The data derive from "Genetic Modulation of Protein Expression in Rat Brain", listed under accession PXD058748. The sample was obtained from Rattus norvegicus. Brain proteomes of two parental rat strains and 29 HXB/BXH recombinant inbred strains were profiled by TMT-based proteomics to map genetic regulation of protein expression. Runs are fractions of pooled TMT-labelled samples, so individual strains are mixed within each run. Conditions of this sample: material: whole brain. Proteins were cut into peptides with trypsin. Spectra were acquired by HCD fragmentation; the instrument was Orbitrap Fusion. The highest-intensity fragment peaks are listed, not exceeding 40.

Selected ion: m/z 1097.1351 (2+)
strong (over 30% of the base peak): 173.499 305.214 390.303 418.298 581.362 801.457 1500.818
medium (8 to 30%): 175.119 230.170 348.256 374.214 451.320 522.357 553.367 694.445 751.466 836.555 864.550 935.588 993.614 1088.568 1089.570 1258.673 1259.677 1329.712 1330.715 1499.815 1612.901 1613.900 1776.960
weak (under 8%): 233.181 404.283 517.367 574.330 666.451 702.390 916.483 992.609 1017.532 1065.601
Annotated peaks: 175.119 (y(1)+ +R), 374.214 (y(3)+ +AQ), 574.330 (y(5)+ +TV), 702.390 (y(6)+ +Q), 801.457 (y(7)+ +V), 916.483 (y(8)+ +D), 1017.532 (y(9)+ +T), 1088.568 (y(10)+ +A), 1258.673 (y(12)+ +GL), 1329.712 (y(13)+ +A), 1499.815 (y(15)+ +GL), 1612.901 (y(16)+ +I), 418.298 (b(1)+ +[TMTpro]-L), 581.362 (b(2)+ +Y), 694.445 (b(3)+ +I), 751.466 (b(4)+ +G), 864.550 (b(5)+ +L), 935.588 (b(6)+ +A), 992.609 (b(7)+ +G), 390.303 (a(1)+), 553.367 (a(2)+), 666.451 (a(3)+), 836.555 (a(5)+), 305.214 (cleaved tag), 993.614 (b(7)+ M+1), 1259.677 (y(12)+ M+1), 1330.715 (y(13)+ M+1), 1613.900 (y(16)+ M+1)
Leading candidate: [TMTpro]-LYIGLAGLATDVQTVAQR
Probability correct: 0.99
Backbone bonds with an ion: 15 of 17
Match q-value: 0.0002
Neutral mass: 2192.256 Da